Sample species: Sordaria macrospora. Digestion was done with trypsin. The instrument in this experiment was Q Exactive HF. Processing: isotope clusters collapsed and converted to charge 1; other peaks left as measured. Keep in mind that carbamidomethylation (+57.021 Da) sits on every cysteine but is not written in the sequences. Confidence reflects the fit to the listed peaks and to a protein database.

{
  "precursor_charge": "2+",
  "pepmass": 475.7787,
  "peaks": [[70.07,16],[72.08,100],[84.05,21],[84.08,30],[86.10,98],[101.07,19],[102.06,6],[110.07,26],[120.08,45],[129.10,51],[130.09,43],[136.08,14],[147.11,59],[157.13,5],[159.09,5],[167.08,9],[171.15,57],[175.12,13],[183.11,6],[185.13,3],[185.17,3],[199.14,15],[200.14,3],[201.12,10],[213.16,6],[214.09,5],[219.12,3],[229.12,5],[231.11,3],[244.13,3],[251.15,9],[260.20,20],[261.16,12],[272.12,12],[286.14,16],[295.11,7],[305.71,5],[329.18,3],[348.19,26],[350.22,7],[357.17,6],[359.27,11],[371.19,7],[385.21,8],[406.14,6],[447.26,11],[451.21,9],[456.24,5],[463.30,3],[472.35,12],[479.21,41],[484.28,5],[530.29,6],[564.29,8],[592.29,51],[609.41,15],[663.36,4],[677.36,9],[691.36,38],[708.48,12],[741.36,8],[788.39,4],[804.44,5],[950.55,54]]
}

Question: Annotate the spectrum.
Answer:
V immonium 72.08
a1 84.05
K-NH3 immonium 84.08
L/I immonium 86.10
Q immonium 101.07
H immonium 110.07
y1-H2O 129.10
y1-NH3 130.09
y1 147.11
internal LV-CO 185.17
internal LV 213.16
internal HL 251.15
y2 260.20
internal VHL 350.22
y3 359.27
a4 451.21
internal HLVI 463.30
y4 472.35
b4 479.21
a5 564.29
b5 592.29
y5 609.41
a6 663.36
b6 691.36
y6 708.48
b7 804.44
precursor 950.55

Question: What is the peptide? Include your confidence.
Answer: [Gln->pyro-Glu]-QMVHLVIK, firm

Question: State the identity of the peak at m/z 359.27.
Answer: Peak at m/z 359.27, assigned y3: the last 3 residues (VIK), charge 1+.

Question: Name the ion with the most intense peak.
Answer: The identity of the m/z 72.08 peak is V immonium: the immonium ion of valine.

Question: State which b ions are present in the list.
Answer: b4, b5, b6 and b7.

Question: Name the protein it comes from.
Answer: Coatomer subunit gamma (SMACR_05435, A0A8S8ZPL8), residues 81 to 88.